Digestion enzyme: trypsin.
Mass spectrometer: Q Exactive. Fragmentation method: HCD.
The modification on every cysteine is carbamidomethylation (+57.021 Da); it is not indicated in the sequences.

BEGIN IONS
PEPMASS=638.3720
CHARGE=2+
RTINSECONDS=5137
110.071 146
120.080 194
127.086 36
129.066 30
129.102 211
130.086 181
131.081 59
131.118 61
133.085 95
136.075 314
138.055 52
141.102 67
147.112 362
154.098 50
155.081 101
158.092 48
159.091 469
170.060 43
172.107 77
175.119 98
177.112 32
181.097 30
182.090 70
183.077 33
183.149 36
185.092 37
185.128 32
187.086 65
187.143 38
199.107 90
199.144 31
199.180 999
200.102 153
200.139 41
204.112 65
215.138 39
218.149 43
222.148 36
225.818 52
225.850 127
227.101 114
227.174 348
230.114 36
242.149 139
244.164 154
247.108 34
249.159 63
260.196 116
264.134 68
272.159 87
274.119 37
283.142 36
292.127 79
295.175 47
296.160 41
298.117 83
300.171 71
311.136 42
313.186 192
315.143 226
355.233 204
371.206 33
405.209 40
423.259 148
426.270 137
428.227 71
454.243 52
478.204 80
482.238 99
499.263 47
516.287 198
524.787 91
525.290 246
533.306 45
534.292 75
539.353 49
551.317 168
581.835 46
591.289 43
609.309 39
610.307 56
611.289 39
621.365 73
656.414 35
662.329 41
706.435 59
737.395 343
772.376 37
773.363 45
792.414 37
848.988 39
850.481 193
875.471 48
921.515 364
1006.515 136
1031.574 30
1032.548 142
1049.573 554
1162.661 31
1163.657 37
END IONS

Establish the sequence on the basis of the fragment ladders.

Taking the precursor at m/z 638.3720 with its charge of 2+, we get a neutral mass of 1274.729 Da.

With water plus a proton (19.018) as the starting point, the y ladder from the C-terminus reads:
y1 147.112: +128.094 = K
y2 260.196: +113.084 = L/I
y3 423.259: +163.063 = Y
y4 551.317: +128.058 = Q
y5 737.395: +186.078 = W
y6 850.481: +113.086 = L/I
y7 921.515: +71.034 = A
y8 1049.573: +128.058 = Q
y9 1162.661: +113.088 = L/I
Gap from the last y ion to MH+: 113.08 = L/I

b-ion ladder, read starting at the N-terminus, from a single proton (1.007):
b2 227.174: +226.167 = perhaps L/I + L/I
b3 355.233: +128.059 = Q
b4 426.270: +71.037 = A
b5 539.353: +113.083 = L/I

For the matched peptide, IIQALWQYIK, the calculated mass is 1274.739 Da. The ladders do not distinguish L from I.

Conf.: 0.99
Peak assignments: 129.10: y1-H2O, 130.09: y1-NH3, 136.08: Y immonium, 147.11: y1, 159.09: W immonium, 172.11: QA-CO internal, 185.13: AL internal, 199.18: a2, 200.10: QA internal, 227.17: b2, 242.15: IQ internal, 260.20: y2, 264.13: QY-CO internal, 292.13: QY internal, 300.17: LW internal, 313.19: IQA internal, 315.14: WQ internal, 355.23: b3, 371.21: ALW internal, 405.21: QYI internal, 423.26: y3, 426.27: b4, 428.23: LWQ internal, 478.20: WQY internal, 499.26: QALW internal, 525.29: y8++, 533.31: y4-H2O, 534.29: y4-NH3, 539.35: b5, 551.32: y4, 581.84: y9++, 591.29: LWQY internal, 737.40: y5, 850.48: y6, 921.52: y7, 1032.55: y8-NH3, 1049.57: y8, 1162.66: y9, 1163.66: y9 isotope